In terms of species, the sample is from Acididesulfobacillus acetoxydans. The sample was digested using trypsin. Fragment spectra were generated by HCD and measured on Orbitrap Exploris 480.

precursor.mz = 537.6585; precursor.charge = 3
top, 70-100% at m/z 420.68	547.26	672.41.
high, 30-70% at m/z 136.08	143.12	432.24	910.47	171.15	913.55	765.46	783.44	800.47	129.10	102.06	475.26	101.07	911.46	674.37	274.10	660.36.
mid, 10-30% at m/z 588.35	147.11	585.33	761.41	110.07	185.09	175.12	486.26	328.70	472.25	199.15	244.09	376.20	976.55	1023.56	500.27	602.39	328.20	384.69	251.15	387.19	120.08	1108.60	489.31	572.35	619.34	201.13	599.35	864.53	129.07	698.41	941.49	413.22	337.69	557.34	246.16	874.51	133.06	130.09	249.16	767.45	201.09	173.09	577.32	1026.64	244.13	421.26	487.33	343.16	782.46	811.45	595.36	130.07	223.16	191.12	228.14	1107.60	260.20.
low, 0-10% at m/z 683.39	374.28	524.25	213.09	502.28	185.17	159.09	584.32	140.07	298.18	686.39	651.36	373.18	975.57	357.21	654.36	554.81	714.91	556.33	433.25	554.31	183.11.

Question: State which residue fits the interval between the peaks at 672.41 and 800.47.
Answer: The gap equals 128.06 and corresponds to glutamine (Q), which has a residue mass of 128.06.

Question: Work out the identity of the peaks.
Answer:
* 101.07 = immonium Q
* 102.06 = immonium E
* 129.10 = y1-H2O
* 130.09 = y1-NH3
* 147.11 = y1
* 171.15 = a2
* 199.15 = b2
* 260.20 = y2
* 472.25 = b5
* 487.33 = y4
* 557.34 = a6
* 585.33 = b6
* 672.41 = y6
* 698.41 = b7
* 783.44 = y7-NH3
* 800.47 = y7
* 913.55 = y8
* 1026.64 = y9
* 1107.60 = b11-NH3

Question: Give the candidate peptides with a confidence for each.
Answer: VVSGEILLQGQNLLK
Certainty: very strong
Probable second peptide in the scan: GLLHYVGAEVDQVYLDKVK (4+, m/z 537.30): b4 421.26, y4 489.31, b5 584.32, y5 602.39, b6 683.39, y6 765.46, b8 811.45